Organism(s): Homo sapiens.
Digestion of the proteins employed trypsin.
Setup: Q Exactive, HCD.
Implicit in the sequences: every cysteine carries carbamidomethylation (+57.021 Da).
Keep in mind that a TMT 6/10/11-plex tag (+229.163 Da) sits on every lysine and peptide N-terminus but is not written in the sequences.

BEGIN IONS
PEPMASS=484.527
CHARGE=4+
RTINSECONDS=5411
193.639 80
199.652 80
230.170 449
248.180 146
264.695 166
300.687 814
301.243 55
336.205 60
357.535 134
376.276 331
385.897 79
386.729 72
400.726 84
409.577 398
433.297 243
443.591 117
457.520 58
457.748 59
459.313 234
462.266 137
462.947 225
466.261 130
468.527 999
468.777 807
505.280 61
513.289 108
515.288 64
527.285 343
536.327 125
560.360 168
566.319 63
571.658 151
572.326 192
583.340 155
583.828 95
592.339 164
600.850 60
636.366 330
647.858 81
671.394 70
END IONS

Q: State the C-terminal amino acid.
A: Lysine [K].

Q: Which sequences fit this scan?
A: RVDAENRLQTM(+15.99)K
Chance of being right: 0.99

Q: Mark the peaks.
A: 193.639 b1++, 230.170 whole tag, 300.687 b3++, 336.205 b4++, 357.535 b7+++, 376.276 y1, 400.726 b5++, 457.748 b6++, 459.313 y2-CH4SO, 468.527 prec-CH4SO++++, 468.777 prec-CH4SO++++ isotope, 527.285 b7-NH3++, 560.360 y3-CH4SO, 583.340 b3-NH3, 583.828 b8-NH3++, 592.339 b8++, 647.858 b9-NH3++

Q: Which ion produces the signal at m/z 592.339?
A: The peak at m/z 592.339 comes from b8++, that is, the first 8 residues (RVDAENRL), charge 2+.